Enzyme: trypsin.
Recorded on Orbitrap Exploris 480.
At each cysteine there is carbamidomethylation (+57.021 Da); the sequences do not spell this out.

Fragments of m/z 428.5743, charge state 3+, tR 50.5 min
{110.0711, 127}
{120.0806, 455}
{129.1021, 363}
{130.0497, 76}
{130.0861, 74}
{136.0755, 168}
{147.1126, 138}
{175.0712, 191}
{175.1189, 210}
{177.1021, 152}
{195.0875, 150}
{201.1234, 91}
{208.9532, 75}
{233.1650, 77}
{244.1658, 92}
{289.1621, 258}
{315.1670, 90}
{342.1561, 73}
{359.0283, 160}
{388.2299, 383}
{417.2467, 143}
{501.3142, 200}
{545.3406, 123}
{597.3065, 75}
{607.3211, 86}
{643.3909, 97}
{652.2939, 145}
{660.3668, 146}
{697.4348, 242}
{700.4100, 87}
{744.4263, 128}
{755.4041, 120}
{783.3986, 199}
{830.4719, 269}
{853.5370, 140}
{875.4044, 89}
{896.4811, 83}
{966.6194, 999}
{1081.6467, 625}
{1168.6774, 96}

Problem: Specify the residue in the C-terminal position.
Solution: R (arginine).

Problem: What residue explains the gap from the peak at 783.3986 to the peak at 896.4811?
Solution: The gap is 113.0825, which matches leucine or isoleucine (L/I), residue mass 113.0841.

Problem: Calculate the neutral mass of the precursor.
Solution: Result 1282.701 Da; calc: (m/z − 1.00728) × 3.

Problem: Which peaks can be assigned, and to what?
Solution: 175.0712 a2, 175.1189 y1, 289.1621 y3, 388.2299 y4, 501.3142 y5, 697.4348 y7, 755.4041 a7, 783.3986 b7, 853.5370 y8, 896.4811 b8, 966.6194 y9, 1081.6467 y10, 1168.6774 y11

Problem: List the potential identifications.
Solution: DSDIRPVIVGGR [high, 99%]

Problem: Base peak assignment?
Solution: The m/z 966.6194 peak is y9, meaning the last 9 residues (IRPVIVGGR), charge 1+.

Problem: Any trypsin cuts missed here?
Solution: No, none.